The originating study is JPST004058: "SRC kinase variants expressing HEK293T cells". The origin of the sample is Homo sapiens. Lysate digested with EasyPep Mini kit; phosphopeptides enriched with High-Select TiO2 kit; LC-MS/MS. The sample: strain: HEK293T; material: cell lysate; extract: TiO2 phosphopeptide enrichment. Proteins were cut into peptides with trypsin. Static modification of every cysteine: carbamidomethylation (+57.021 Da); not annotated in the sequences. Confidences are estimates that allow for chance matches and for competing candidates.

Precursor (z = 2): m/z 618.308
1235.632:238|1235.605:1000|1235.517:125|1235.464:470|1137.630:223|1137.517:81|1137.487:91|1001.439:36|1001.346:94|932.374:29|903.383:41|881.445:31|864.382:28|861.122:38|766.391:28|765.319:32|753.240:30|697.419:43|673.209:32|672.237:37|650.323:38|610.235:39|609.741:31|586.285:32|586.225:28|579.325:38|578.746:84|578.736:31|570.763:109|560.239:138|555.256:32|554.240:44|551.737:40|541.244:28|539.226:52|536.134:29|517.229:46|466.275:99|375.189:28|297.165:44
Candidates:
1. KKDS(ph)PEPQVK, 90%
Calculated monoisotopic mass: 1234.5959 Da; Intensity explained: 31%; Protein: Calmin (CLMN, Q96JQ2); Taxon: Homo sapiens; Precursor neutral mass: 1234.601 Da; Order not fixed by the main ion series: K1-D3, P5-E6, P7-K10
Identified fragments: 539.226: b4+; 765.319: b6+; 864.382: y7+; 881.445: y8-H3PO4+; 1235.605: precursor+